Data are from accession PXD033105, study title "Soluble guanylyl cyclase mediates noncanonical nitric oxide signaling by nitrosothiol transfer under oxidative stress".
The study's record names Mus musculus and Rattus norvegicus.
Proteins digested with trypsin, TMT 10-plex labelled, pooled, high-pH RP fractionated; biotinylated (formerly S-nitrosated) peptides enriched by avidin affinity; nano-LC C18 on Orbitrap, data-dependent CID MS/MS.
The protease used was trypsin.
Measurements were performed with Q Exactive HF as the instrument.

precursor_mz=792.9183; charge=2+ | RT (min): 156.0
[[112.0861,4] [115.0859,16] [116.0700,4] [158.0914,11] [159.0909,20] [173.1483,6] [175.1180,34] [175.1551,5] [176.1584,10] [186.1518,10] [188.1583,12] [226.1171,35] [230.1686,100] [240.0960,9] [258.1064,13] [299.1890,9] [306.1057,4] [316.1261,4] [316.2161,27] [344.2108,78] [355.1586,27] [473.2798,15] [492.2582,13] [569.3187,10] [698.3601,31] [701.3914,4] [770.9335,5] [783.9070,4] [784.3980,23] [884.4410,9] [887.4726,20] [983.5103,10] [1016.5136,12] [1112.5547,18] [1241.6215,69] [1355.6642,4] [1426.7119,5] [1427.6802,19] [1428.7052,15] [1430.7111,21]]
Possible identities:
* [TMT6plex]-NPQEWVEQAVR (confidence 99%)
Precursor mass error: -2.4 ppm; Backbone bonds with an ion: 7 of 10; Protein: Torsin-1A-interacting protein 1 (Tor1aip1, Q5PQX1); Taxon: Rattus norvegicus; Residues the ladder does not order: P2-Q3, Q8-V10
Fragment assignments: 175.1180 y1+; 473.2798 y4+; 701.3914 y6+; 887.4726 y7+; 1016.5136 y8+; 1241.6215 y10+; 344.2108 b1+; 569.3187 b3+; 698.3601 b4+; 884.4410 b5+; 983.5103 b6+; 1112.5547 b7+; 158.0914 y1-NH3+; 316.2161 a1+; 783.9070 precursor-H2O++; 784.3980 precursor-NH3++; 226.1171 int. PQ; 240.0960 int. QE-H2O; 258.1064 int. QE; 316.1261 int. EW; 355.1586 int. PQE; 112.0861 imm(R-NH3); 159.0909 imm(W); 230.1686 intact tag